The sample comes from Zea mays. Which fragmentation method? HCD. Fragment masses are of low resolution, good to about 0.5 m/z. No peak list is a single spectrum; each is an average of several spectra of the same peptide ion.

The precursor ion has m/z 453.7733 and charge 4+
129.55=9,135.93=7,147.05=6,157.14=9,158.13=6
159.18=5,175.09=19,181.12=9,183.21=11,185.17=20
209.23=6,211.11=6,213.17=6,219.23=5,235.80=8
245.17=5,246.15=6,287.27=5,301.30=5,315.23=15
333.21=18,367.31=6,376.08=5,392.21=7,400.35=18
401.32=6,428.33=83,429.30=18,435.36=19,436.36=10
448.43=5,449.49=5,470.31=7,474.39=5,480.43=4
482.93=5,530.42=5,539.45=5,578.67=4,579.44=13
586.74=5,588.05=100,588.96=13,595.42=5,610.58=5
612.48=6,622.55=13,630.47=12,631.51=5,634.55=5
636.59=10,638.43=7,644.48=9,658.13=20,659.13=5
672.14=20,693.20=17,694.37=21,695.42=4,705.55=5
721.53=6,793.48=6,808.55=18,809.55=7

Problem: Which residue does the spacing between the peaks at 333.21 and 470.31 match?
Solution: The gap is 137.10, which matches histidine (H), residue mass 137.06.

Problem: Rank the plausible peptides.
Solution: RSALPLPLRPVAAHSAR
Confidence: near certain

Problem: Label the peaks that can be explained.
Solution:
- 157.14: y1-H2O
- 175.09: y1
- 246.15: y2
- 287.27: a3
- 315.23: b3
- 333.21: y3
- 400.35: a4
- 428.33: b4
- 429.30: b4+i
- 470.31: y4
- 482.93: y9²⁺
- 539.45: y10²⁺
- 588.05: y11²⁺
- 612.48: y6
- 636.59: b12²⁺
- 638.43: b6
- 644.48: y12²⁺
- 672.14: b13²⁺
- 693.20: y13²⁺
- 694.37: y7-NH3
- 695.42: y7-NH3+i
- 808.55: y8
- 809.55: y8+i